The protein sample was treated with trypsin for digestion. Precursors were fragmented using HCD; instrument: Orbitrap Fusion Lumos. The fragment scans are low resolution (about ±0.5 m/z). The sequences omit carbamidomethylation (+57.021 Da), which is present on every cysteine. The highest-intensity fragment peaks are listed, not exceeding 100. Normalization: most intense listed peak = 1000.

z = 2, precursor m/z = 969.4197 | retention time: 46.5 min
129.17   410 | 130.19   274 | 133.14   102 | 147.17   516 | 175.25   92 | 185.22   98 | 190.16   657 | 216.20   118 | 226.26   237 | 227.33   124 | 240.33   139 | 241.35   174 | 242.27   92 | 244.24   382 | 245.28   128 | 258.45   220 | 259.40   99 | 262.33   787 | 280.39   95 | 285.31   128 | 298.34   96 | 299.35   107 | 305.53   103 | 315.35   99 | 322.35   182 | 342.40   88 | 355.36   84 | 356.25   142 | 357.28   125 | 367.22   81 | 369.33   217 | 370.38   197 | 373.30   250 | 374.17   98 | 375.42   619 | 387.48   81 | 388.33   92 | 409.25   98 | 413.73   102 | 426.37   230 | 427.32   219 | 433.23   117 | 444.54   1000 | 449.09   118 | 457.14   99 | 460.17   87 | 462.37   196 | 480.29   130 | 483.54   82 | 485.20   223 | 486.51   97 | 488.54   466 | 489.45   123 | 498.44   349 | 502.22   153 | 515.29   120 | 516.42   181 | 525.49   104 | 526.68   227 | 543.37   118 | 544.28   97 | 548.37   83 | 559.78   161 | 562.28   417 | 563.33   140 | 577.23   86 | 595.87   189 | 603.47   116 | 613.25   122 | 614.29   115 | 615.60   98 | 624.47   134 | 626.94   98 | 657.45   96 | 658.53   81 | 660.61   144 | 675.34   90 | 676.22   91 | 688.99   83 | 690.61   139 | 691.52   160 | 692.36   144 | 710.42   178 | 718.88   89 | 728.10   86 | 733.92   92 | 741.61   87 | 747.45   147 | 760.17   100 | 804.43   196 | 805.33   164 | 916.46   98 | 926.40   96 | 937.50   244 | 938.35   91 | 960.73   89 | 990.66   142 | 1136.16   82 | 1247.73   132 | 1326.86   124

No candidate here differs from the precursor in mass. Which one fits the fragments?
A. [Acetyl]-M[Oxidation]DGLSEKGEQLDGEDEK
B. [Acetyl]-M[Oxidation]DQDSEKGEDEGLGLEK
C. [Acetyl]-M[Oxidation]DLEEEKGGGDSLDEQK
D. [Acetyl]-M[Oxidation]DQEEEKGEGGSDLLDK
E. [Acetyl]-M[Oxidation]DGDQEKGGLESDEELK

The answer is D, [Acetyl]-M[Oxidation]DQEEEKGEGGSDLLDK.

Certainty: 99%
Annotation: 147.17 is y1, 262.33 is y2, 375.42 is y3, 488.54 is y4, 603.47 is y5, 690.61 is y6, 747.45 is y7, 804.43 is y8, 990.66 is y10, 1247.73 is y12, 688.99 is y13²⁺, 190.16 is b1, 433.23 is b3, 562.28 is b4, 691.52 is b5, 129.17 is y1-H2O, 244.24 is y2-H2O, 960.73 is precursor-H2O²⁺, 489.45 is y4 13C, 563.33 is b4 13C